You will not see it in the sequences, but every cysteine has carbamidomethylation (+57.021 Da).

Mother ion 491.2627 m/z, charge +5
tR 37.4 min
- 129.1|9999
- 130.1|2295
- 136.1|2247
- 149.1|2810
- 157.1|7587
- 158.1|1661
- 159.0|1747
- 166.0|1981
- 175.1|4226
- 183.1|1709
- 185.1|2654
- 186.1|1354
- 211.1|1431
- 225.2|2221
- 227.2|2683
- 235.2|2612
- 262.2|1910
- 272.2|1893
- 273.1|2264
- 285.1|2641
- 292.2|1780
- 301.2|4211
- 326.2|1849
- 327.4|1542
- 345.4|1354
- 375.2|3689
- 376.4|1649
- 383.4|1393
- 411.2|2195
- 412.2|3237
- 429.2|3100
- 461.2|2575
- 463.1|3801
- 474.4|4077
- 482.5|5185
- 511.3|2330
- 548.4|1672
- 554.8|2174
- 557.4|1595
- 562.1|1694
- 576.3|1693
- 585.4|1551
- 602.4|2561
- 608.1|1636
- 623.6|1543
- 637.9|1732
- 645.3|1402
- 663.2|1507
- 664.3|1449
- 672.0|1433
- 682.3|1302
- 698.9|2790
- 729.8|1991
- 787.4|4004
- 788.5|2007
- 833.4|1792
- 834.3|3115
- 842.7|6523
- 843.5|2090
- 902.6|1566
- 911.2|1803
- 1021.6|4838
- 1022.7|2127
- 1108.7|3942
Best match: LAGVQYHPEVLHSPHGQQVLSR
Probability correct: 0.99
Could also be: nothing close
PTMs: none; Chemical formula: C109H170N34O31; Monoisotopic mass: 2451.2771 Da; Error: -0.0 ppm; Explained intensity: 38%; Bond coverage: 12 of 21; Organism: Mycolicibacterium smegmatis; Measured neutral mass: 2451.277 Da
Ion assignments:
175.1 y1+
262.2 y2+
375.2 y3+
474.4 y4+
602.4 y5+
787.4 y7+
1021.6 y9+
511.3 y9++
1108.7 y10+
554.8 y10++
623.6 y11++
842.7 y15++
911.2 y16++
185.1 b2+
585.4 y5-NH3+
157.1 a2+ or y1-H2O+
833.4 b15++ or y15-H2O++
136.1 imm(Y)
788.5 y7+ isotope
1022.7 y9+ isotope

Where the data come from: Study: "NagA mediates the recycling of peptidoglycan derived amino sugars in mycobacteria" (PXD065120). Sample organism: Mycolicibacterium smegmatis. The enzyme used for digestion was trypsin. Instrument for these spectra: Orbitrap Fusion. Expect fragment mass errors of up to 0.5 m/z.